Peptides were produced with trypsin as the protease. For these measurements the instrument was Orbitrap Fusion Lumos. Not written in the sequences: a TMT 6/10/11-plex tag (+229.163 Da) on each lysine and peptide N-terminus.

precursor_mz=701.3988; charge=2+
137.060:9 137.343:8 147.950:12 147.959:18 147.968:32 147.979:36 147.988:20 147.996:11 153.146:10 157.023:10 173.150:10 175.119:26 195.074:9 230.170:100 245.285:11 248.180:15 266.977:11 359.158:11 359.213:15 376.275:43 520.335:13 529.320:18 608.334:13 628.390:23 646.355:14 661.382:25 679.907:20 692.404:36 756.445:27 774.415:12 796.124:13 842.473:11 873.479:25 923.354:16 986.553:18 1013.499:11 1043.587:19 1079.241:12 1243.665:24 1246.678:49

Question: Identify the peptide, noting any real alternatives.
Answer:
* EGIVQTEQIR (99%)

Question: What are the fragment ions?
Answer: 175.119: y1; 646.355: y5; 774.415: y6; 873.479: y7; 1043.587: y9; 359.213: b1; 529.320: b3; 628.390: b4; 756.445: b5; 986.553: b7; 692.404: prec-H2O 2+; 359.158: int(QTE); 230.170: cleaved tag

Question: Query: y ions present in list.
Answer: y1, y5, y6, y7 and y9.

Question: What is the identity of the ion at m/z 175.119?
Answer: For m/z 175.119, the assignment is y1: the last residue (R), charge 1+.